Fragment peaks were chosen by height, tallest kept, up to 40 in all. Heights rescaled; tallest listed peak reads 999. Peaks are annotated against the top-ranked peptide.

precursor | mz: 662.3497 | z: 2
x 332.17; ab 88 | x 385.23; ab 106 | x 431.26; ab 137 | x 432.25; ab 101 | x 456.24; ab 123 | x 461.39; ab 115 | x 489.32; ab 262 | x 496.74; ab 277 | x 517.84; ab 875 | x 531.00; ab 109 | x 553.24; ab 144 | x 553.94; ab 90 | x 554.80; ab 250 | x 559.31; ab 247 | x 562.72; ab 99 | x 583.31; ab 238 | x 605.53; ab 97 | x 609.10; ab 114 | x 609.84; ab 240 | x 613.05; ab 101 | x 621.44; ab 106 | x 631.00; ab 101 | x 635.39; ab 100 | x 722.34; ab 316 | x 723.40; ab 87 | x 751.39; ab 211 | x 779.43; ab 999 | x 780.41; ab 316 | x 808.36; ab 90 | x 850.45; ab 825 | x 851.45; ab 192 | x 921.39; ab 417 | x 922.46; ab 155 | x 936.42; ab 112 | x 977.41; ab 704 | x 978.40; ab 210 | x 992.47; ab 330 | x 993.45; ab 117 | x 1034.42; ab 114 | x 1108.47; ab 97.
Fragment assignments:
332.17 b3
385.23 b4-H2O
431.26 y3
456.24 b5-H2O
461.39 y8++
496.74 y9++
553.24 y10++
559.31 y4
722.34 y5
723.40 y5 iso1
779.43 y6
780.41 y6 iso1
850.45 y7
851.45 y7 iso1
921.39 y8
922.46 y8 iso1
992.47 y9
993.45 y9 iso1
Shortlist:
  SMIAAAGYQHIR[Label:13C(6)] (99%)
Modifications: a heavy SILAC label on R12; Calculated mass: 1322.6861 Da; Precursor mass error: -0.9 ppm; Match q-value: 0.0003; Protein: Target of rapamycin complex subunit LST8 (MLST8, Q9BVC4); Neutral mass: 1322.685 Da

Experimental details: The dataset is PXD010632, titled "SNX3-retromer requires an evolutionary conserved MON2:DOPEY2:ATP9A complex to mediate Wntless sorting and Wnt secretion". In terms of species, the sample is from Homo sapiens. Sample conditions: strain: RPE-1; material: cell lysate; extract: GFP nanotrap immunoprecipitation; silac channels: GFP (light), GFP-SNX3 (medium), GFP-SNX12 (heavy). Proteins were digested with trypsin. For these measurements the instrument was LTQ Orbitrap Velos and fragmentation was done by CID. MS2 resolution: low (0.5 m/z tolerance).